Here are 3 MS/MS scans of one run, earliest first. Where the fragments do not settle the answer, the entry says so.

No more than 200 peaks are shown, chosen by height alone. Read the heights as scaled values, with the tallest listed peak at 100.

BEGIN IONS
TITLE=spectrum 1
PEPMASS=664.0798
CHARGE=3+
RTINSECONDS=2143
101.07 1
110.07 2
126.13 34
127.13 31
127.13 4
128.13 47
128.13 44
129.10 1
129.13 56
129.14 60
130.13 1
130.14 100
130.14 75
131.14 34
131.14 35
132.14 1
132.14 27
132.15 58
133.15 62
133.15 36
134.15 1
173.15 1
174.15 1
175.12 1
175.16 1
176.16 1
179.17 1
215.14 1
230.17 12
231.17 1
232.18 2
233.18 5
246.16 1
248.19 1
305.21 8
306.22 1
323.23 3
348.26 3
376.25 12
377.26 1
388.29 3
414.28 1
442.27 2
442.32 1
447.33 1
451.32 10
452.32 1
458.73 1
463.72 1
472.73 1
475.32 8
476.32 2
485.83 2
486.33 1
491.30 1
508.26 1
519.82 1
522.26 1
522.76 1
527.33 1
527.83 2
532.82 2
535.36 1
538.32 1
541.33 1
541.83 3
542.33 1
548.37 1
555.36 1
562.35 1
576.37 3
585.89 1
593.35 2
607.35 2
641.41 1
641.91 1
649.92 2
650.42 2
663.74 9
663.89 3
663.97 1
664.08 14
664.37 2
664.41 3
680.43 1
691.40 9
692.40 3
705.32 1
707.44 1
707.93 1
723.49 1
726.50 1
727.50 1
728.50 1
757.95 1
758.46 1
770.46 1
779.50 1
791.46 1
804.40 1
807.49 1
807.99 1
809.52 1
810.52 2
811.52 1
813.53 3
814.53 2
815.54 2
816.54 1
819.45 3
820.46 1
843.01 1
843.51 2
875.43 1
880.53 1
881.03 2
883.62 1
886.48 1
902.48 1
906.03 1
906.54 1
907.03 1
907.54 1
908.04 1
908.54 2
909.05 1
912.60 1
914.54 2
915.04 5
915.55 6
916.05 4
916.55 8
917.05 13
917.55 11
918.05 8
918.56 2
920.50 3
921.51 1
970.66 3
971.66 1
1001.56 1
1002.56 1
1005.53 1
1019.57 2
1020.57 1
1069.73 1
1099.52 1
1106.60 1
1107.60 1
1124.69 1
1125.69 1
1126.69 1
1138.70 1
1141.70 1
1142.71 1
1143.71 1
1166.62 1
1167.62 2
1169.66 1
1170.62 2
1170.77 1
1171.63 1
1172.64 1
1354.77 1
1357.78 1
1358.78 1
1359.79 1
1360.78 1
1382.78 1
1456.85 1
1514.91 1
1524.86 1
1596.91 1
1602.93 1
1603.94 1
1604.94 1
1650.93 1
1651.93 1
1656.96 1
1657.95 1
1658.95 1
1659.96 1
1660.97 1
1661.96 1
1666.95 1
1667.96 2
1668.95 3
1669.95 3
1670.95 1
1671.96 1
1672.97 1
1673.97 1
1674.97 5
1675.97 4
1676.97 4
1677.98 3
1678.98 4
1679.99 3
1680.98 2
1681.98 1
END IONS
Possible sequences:
1. [TMTpro]-AVTDQTVSK[TMTpro]K[TMTpro] as its M+1 isotope (near certain)
PTMs: a TMTpro tag on the N-terminus, a TMTpro tag on K9 and a TMTpro tag on K10
Chemical formula: C69[13C]21H156N16[15N]6O26
Monoisotopic mass: 1988.2088 Da
Taxon: Homo sapiens
Observed mass: 1989.218 Da (M+1 peak)
What each peak is: 451.32 [y1]; 883.62 [y2]; 442.32 [y2++]; 970.66 [y3]; 485.83 [y3++]; 535.36 [y4++]; 1170.77 [y5]; 585.89 [y5++]; 649.92 [y6++]; 707.44 [y7++]; 1514.91 [y8]; 757.95 [y8++]; 807.49 [y9++]; 376.25 [b1]; 475.32 [b2]; 576.37 [b3]; 691.40 [b4]; 819.45 [b5]; 920.50 [b6]; 1019.57 [b7]; 1106.60 [b8]; 902.48 [b6-H2O]; 1001.56 [b7-H2O]; 348.26 [a1]; 447.33 [a2]; 548.37 [a3]; 791.46 [a5]; 663.74 [precursor+++]; 101.07 [imm. Q]; 305.21 [tag ion]; 126.13 [tag reporter]; 127.13 [tag reporter]; 127.13 [tag reporter]; 128.13 [tag reporter]; 128.13 [tag reporter]; 129.13 [tag reporter]; 129.14 [tag reporter]; 130.14 [tag reporter]; 130.14 [tag reporter]; 131.14 [tag reporter]; 131.14 [tag reporter]; 132.14 [tag reporter]; 132.14 [tag reporter]; 132.15 [tag reporter]; 133.15 [tag reporter]; 133.15 [tag reporter]; 134.15 [tag reporter]; 306.22 [tag ion isotope]; 377.26 [b1 isotope]; 452.32 [y1 isotope]; 476.32 [b2 isotope]; 486.33 [y3++ isotope]; 650.42 [y6++ isotope]; 664.08 [precursor+++ isotope]; 664.41 [precursor+++ 2nd isotope]; 692.40 [b4 isotope]; 707.93 [y7++ isotope]; 758.46 [y8++ isotope]; 807.99 [y9++ isotope]; 820.46 [b5 isotope]; 921.51 [b6 isotope]; 971.66 [y3 isotope]; 1002.56 [b7-H2O isotope]; 1020.57 [b7 isotope]; 1107.60 [b8 isotope]

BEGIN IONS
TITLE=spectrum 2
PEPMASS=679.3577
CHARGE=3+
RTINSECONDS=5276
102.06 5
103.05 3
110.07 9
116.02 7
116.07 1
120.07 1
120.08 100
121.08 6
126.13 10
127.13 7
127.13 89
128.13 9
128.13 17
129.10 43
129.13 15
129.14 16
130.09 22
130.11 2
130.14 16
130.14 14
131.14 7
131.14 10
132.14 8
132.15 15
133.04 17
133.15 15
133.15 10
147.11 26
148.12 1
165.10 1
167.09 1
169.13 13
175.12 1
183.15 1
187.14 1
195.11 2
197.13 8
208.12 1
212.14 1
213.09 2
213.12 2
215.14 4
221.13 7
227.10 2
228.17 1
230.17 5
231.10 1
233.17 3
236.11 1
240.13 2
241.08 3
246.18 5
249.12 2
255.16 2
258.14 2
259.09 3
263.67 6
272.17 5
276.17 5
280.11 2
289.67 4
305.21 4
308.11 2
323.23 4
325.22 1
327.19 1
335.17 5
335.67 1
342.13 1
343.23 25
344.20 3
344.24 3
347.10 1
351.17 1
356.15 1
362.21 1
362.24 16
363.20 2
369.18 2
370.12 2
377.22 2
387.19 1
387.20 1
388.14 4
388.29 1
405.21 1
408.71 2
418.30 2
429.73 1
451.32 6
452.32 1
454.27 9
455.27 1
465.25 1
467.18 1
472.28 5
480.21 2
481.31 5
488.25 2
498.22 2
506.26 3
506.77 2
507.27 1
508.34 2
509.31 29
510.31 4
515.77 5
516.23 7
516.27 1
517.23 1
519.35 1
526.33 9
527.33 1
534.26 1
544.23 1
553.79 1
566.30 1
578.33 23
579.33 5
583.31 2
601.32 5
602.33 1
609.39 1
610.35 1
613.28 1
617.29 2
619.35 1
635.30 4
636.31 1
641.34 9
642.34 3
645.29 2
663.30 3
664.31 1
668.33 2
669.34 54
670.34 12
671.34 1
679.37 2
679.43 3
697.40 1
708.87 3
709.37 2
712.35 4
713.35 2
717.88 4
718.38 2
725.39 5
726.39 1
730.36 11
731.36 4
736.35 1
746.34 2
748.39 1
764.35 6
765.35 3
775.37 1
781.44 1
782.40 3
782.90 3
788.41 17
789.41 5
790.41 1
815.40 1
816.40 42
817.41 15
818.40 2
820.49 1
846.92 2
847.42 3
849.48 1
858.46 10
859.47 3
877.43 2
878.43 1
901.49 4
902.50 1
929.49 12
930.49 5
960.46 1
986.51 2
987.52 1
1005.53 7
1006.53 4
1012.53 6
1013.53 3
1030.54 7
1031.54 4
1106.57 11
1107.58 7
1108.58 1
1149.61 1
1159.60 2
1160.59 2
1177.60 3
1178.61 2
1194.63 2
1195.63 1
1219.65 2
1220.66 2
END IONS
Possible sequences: no confident match
Observed mass: 2035.051 Da

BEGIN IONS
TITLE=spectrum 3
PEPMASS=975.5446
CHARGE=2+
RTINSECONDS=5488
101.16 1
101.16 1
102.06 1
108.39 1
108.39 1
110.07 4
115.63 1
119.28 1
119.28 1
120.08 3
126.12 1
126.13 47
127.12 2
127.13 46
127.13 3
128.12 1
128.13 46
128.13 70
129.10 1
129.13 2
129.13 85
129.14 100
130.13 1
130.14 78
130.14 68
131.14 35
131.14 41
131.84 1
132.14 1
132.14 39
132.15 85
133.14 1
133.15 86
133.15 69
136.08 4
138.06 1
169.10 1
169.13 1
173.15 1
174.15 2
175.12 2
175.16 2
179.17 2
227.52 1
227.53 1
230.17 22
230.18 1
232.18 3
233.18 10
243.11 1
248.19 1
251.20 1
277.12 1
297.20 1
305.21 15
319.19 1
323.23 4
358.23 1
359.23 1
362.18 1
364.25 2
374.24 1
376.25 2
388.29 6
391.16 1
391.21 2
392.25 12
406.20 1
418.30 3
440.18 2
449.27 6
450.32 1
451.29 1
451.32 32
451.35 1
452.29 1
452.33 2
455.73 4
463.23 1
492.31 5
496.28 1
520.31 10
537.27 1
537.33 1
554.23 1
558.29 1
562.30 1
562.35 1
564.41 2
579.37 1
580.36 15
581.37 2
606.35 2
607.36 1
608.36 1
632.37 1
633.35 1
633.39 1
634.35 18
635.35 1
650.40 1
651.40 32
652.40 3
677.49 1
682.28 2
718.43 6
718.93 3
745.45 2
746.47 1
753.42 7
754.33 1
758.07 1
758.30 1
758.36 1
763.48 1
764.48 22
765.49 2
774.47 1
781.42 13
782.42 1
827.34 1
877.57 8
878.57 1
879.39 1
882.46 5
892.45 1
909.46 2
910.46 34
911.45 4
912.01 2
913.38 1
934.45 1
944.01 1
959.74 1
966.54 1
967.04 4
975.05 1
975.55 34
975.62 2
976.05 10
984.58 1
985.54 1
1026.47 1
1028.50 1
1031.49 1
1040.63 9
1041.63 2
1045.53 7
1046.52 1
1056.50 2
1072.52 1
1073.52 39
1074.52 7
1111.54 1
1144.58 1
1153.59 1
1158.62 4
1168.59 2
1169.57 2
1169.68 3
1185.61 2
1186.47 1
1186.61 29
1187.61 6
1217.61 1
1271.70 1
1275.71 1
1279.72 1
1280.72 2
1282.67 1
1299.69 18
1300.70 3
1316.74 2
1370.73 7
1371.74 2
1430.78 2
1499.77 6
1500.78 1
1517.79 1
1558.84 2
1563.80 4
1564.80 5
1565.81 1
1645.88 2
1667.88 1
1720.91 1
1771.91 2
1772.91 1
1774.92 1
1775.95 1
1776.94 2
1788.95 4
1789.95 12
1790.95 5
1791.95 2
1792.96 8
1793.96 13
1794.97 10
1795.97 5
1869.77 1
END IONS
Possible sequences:
1. [TMTpro]-SGANFEYIIAEK[TMTpro] (near certain)
PTMs: a TMTpro tag on the N-terminus and a TMTpro tag on K12
Chemical formula: C77[13C]14H142N16[15N]4O26
Monoisotopic mass: 1949.0755 Da
Precursor error: -0.4 ppm
Taxon: Homo sapiens
Observed mass: 1949.075 Da
What each peak is: 451.32 [y1]; 580.36 [y2]; 651.40 [y3]; 764.48 [y4]; 877.57 [y5]; 1040.63 [y6]; 1169.68 [y7]; 1316.74 [y8]; 1430.78 [y9]; 1558.84 [y11]; 392.25 [b1]; 449.27 [b2]; 520.31 [b3]; 634.35 [b4]; 781.42 [b5]; 910.46 [b6]; 1073.52 [b7]; 1186.61 [b8]; 1299.69 [b9]; 1370.73 [b10]; 1499.77 [b11]; 562.35 [y2-H2O]; 633.39 [y3-H2O]; 746.47 [y4-H2O]; 892.45 [b6-H2O]; 1056.50 [b7-NH3]; 1168.59 [b8-H2O]; 1169.57 [b8-NH3]; 1282.67 [b9-NH3]; 364.25 [a1]; 492.31 [a3]; 606.35 [a4]; 753.42 [a5]; 882.46 [a6]; 1045.53 [a7]; 1158.62 [a8]; 1271.70 [a9]; 966.54 [precursor-H2O++]; 967.04 [precursor-NH3++]; 975.55 [precursor++]; 243.11 [int. GAN]; 277.12 [int. FE]; 391.16 [int. NFE]; 406.20 [int. EYI]; 440.18 [int. FEY]; 554.23 [int. NFEY]; 102.06 [imm. E]; 120.08 [imm. F]; 136.08 [imm. Y]; 305.21 [tag ion]; 126.12 [tag reporter]; 126.13 [tag reporter]; 127.12 [tag reporter]; 127.13 [tag reporter]; 127.13 [tag reporter]; 128.12 [tag reporter]; 128.13 [tag reporter]; 128.13 [tag reporter]; 129.13 [tag reporter]; 129.13 [tag reporter]; 129.14 [tag reporter]; 130.13 [tag reporter]; 130.14 [tag reporter]; 130.14 [tag reporter]; 131.14 [tag reporter]; 131.14 [tag reporter]; 132.14 [tag reporter]; 132.14 [tag reporter]; 132.15 [tag reporter]; 133.14 [tag reporter]; 133.15 [tag reporter]; 133.15 [tag reporter]; 452.33 [y1 isotope]; 581.37 [y2 isotope]; 607.36 [a4 isotope]; 608.36 [a4 2nd isotope]; 652.40 [y3 isotope]; 765.49 [y4 isotope]; 782.42 [b5 isotope]; 878.57 [y5 isotope]; 976.05 [precursor++ isotope]; 1041.63 [y6 isotope]; 1046.52 [a7 isotope]; 1074.52 [b7 isotope]; 1187.61 [b8 isotope]; 1300.70 [b9 isotope]; 1371.74 [b10 isotope]; 1500.78 [b11 isotope]

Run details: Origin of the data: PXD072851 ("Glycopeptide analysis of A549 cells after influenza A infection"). Conditions of this sample: organism: Homo sapiens; influenza A virus; strain: A549; material: cells; fraction: F14. Digested with trypsin. Fragmentation technique: HCD.